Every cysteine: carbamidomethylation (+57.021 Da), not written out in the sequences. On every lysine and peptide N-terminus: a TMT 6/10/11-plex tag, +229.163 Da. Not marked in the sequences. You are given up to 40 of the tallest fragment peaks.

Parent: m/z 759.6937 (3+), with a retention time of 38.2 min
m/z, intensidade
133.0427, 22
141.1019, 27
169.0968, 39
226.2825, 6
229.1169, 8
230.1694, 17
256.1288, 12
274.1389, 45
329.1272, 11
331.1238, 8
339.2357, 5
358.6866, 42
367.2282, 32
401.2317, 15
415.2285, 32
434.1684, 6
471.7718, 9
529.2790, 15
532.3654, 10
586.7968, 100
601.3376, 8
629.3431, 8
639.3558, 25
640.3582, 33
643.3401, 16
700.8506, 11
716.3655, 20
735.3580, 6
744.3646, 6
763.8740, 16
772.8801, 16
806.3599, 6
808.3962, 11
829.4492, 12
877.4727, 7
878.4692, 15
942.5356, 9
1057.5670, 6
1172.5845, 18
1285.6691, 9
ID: HPHDIIDDIN(+0.98)SGAVECPAS, confident
Elemental formula: C93[13C]4H150N25[15N]O35S
Error: +0.5 ppm
Bonds covered: 14 of 18
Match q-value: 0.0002
Source protein: Large ribosomal subunit protein uL11 (RPL12, P30050)
Protein positions: 147-165
Taxon: Homo sapiens
Assigned peaks:
133.04  Imm-C(cam)
141.10  internal-PA-CO
169.10  internal-PA
229.12  internal-DI
230.17  intact tag
256.13  y3-H2O
274.14  y3
329.13  internal-CPA
331.12  internal-N(+0.98)SGA
339.24  a1
358.69  b4^2
367.23  b1
415.23  b5^2
434.17  y4
471.77  b6^2
529.28  b7^2
586.80  b8^2
601.34  b3
643.34  b9^2
700.85  b10^2
716.37  b4
735.36  b11-H2O^2
744.36  b11^2
763.87  b12-H2O^2
772.88  b12^2
808.40  b13^2
829.45  b5
942.54  b6
1057.57  b7
1172.58  b8
1285.67  b9

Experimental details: The specimen is from Homo sapiens. Conditions of this sample: strain: SaOS-2; material: osteosarcoma cells; tmt mix: MST4 overexpression and empty vector control, three replicates each. Proteins were subjected to digestion with trypsin. Which instrument and fragmentation? Orbitrap Fusion and HCD.